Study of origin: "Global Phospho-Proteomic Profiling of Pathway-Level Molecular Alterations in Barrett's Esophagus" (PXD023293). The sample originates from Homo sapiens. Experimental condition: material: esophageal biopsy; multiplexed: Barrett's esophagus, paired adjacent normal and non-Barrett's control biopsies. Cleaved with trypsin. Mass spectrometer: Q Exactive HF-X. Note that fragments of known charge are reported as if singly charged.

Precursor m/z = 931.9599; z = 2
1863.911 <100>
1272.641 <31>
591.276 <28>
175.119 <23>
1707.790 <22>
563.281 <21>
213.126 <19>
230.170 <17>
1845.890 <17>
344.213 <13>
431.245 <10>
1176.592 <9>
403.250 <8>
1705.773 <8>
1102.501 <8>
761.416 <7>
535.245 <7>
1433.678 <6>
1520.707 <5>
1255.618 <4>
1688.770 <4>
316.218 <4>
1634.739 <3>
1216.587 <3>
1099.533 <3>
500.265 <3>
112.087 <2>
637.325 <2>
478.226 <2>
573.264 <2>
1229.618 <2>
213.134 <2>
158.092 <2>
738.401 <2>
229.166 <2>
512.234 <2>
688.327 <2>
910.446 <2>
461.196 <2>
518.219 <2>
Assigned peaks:
175.119	y_1 +R
478.226	y_4 +TSD
535.245	y_5 +G
761.416	y_7 +LL
1272.641	y_12
344.213	b_1 +[+229.1629]-N
431.245	b_2 +S
591.276	b_3 +C[+57.0215]
688.327	b_4 +P
1102.501	b_8
158.092	y_1-17
461.196	y_4-17
518.219	y_5-17
1255.618	y_12-17
573.264	b_3-18
316.218	a_1
403.250	a_2
563.281	a_3
512.234	internal-PPTSE
112.087	R-17 immonium
230.170	tag ion
Assignment: [+229.1629]-NSC[+57.0215]PPTSELLGTSDR 0.99
Mods: a TMT 6/10/11-plex tag on the N-terminus and carbamidomethylation on C3 | Theoretical neutral mass: 1861.9043 Da | Precursor mass error: +0.5 ppm | Bond coverage: 8 of 14 | Protein match: Glutathione peroxidase 3 (GPX3, P22352) | Protein positions: 154-168 | Species: Homo sapiens | Residues the ladder does not order: P5-E8, T12-D14